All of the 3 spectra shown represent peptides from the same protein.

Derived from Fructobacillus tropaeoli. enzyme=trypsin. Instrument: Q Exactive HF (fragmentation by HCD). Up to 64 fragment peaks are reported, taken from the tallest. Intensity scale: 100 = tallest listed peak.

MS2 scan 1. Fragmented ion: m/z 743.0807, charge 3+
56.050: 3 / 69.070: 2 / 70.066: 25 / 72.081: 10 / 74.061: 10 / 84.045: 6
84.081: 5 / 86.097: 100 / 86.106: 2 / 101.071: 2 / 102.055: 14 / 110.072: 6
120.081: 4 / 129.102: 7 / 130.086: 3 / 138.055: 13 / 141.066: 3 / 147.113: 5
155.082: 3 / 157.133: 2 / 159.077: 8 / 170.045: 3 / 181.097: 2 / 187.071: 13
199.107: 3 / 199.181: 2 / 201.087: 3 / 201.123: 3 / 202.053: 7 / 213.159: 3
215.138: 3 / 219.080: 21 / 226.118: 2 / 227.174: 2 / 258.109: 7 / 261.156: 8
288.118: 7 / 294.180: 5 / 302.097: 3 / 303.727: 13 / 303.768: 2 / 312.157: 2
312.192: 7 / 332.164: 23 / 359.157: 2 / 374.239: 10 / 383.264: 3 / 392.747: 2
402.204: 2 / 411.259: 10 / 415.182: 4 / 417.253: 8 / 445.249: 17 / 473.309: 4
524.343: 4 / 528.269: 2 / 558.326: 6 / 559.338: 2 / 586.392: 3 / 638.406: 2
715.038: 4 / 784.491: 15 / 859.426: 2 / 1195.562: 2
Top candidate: AM(+15.99)LIIADDITGEALPTLVLNK (prob. 0.99)
Explained peaks:
56.050: 3 = ? / 69.070: 2 = ? / 70.066: 25 = immonium P / 72.081: 10 = immonium V / 74.061: 10 = y1^2 / 84.045: 6 = immonium E-H2O
84.081: 5 = immonium K-NH3 / 86.097: 100 = immonium L/I / 86.106: 2 = ? / 101.071: 2 = ? / 102.055: 14 = immonium E / 110.072: 6 = ?
120.081: 4 = ? / 129.102: 7 = y1-H2O / 130.086: 3 = y1-NH3 / 138.055: 13 = ? / 141.066: 3 = int TG-H2O / 147.113: 5 = y1
155.082: 3 = b2-CH4SO / 157.133: 2 = ? / 159.077: 8 = int TG / 170.045: 3 = ? / 181.097: 2 = int PT-H2O / 187.071: 13 = int AD
199.107: 3 = int PT / 199.181: 2 = int LI-CO / 201.087: 3 = int EA / 201.123: 3 = ? / 202.053: 7 = ? / 213.159: 3 = int LV
215.138: 3 = int IT / 219.080: 21 = b2 / 226.118: 2 = ? / 227.174: 2 = int LI / 258.109: 7 = int GEA / 261.156: 8 = y2
288.118: 7 = int TGE / 294.180: 5 = int LPT-H2O / 302.097: 3 = int ADD / 303.727: 13 = ? / 303.768: 2 = ? / 312.157: 2 = ?
312.192: 7 = int LPT / 332.164: 23 = b3 / 359.157: 2 = int TGEA / 374.239: 10 = y3 / 383.264: 3 = ? / 392.747: 2 = y7^2
402.204: 2 = ? / 411.259: 10 = int PTLV / 415.182: 4 = int IADD / 417.253: 8 = a4 / 445.249: 17 = b4 / 473.309: 4 = y4
524.343: 4 = int PTLVL / 528.269: 2 = ? / 558.326: 6 = b5 / 559.338: 2 = ? / 586.392: 3 = y5 / 638.406: 2 = ?
715.038: 4 = ? / 784.491: 15 = y7 / 859.426: 2 = b8 / 1195.562: 2 = ?

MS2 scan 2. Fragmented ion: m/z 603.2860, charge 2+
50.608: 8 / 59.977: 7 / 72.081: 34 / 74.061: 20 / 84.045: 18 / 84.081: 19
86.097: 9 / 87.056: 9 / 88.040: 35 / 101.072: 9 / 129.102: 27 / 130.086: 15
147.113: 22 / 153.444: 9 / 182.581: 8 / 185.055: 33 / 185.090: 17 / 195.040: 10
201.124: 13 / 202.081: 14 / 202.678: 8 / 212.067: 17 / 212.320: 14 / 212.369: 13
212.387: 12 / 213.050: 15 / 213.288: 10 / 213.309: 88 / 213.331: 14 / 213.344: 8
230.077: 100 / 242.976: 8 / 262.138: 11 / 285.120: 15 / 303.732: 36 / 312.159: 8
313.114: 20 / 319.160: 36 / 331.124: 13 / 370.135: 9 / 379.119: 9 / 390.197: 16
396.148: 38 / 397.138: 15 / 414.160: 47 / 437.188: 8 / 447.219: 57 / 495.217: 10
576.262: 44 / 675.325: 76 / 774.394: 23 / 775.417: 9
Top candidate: DNTTVVEGAGDK (prob. 0.99)
Explained peaks:
50.608: 8 = ? / 59.977: 7 = ? / 72.081: 34 = immonium V / 74.061: 20 = immonium T / 84.045: 18 = immonium E-H2O / 84.081: 19 = immonium K-NH3
86.097: 9 = ? / 87.056: 9 = immonium N / 88.040: 35 = a1 / 101.072: 9 = ? / 129.102: 27 = y1-H2O / 130.086: 15 = y1-NH3
147.113: 22 = y1 / 153.444: 9 = ? / 182.581: 8 = ? / 185.055: 33 = ? / 185.090: 17 = ? / 195.040: 10 = ?
201.124: 13 = int TV / 202.081: 14 = a2 / 202.678: 8 = ? / 212.067: 17 = b2-H2O / 212.320: 14 = ? / 212.369: 13 = ?
212.387: 12 = ? / 213.050: 15 = b2-NH3 / 213.288: 10 = ? / 213.309: 88 = ? / 213.331: 14 = ? / 213.344: 8 = ?
230.077: 100 = b2 / 242.976: 8 = ? / 262.138: 11 = y2 / 285.120: 15 = ? / 303.732: 36 = ? / 312.159: 8 = ?
313.114: 20 = b3-H2O / 319.160: 36 = y3 / 331.124: 13 = b3 / 370.135: 9 = ? / 379.119: 9 = ? / 390.197: 16 = y4
396.148: 38 = ? / 397.138: 15 = ? / 414.160: 47 = b4-H2O / 437.188: 8 = ? / 447.219: 57 = y5 / 495.217: 10 = ?
576.262: 44 = y6 / 675.325: 76 = y7 / 774.394: 23 = y8 / 775.417: 9 = ?

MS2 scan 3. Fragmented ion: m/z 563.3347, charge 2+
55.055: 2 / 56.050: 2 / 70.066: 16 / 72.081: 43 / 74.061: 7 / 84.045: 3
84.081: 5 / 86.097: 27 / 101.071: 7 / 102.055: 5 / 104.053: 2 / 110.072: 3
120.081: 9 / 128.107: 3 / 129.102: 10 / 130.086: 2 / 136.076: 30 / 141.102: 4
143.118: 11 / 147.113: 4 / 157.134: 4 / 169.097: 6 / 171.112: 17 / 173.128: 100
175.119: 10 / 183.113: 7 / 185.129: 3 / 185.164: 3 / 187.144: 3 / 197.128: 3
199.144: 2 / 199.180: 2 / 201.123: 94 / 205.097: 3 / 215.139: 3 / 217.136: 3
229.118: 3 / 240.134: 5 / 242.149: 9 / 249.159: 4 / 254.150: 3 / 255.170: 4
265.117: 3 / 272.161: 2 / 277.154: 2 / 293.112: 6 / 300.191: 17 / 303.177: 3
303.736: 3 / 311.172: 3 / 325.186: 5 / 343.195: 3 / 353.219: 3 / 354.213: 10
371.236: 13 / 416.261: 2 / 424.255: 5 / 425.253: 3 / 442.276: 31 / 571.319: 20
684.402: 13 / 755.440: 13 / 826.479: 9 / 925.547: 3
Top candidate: TVVAALEAPVR (prob. 0.99)
Explained peaks:
55.055: 2 = ? / 56.050: 2 = ? / 70.066: 16 = immonium P / 72.081: 43 = immonium V / 74.061: 7 = a1 / 84.045: 3 = immonium E-H2O
84.081: 5 = ? / 86.097: 27 = immonium L/I / 101.071: 7 = ? / 102.055: 5 = immonium E / 104.053: 2 = ? / 110.072: 3 = ?
120.081: 9 = ? / 128.107: 3 = ? / 129.102: 10 = ? / 130.086: 2 = ? / 136.076: 30 = ? / 141.102: 4 = int AP-CO
143.118: 11 = int VA-CO / 147.113: 4 = ? / 157.134: 4 = int AL-CO / 169.097: 6 = int AP / 171.112: 17 = int VA / 173.128: 100 = a2
175.119: 10 = y1 / 183.113: 7 = b2-H2O / 185.129: 3 = int AL / 185.164: 3 = ? / 187.144: 3 = ? / 197.128: 3 = int PV
199.144: 2 = int VV / 199.180: 2 = ? / 201.123: 94 = b2 / 205.097: 3 = ? / 215.139: 3 = ? / 217.136: 3 = ?
229.118: 3 = ? / 240.134: 5 = ? / 242.149: 9 = int VAA / 249.159: 4 = ? / 254.150: 3 = ? / 255.170: 4 = ?
265.117: 3 = ? / 272.161: 2 = ? / 277.154: 2 = y5-H2O^2 / 293.112: 6 = ? / 300.191: 17 = b3 / 303.177: 3 = ?
303.736: 3 = ? / 311.172: 3 = ? / 325.186: 5 = ? / 343.195: 3 = ? / 353.219: 3 = b4-H2O / 354.213: 10 = y3-NH3
371.236: 13 = ? / 416.261: 2 = ? / 424.255: 5 = b5-H2O / 425.253: 3 = y4-NH3 / 442.276: 31 = y4 / 571.319: 20 = y5
684.402: 13 = ? / 755.440: 13 = ? / 826.479: 9 = y8 / 925.547: 3 = y9

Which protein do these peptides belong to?
Chaperonin GroEL (groEL, A0A3F3GZF0).

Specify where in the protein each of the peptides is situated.
AMLIIADDITGEALPTLVLNK (244-264), DNTTVVEGAGDK (326-337), TVVAALEAPVR (439-449).

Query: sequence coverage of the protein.
Of the 540 residues in the protein, the peptides cover 44, or 8%.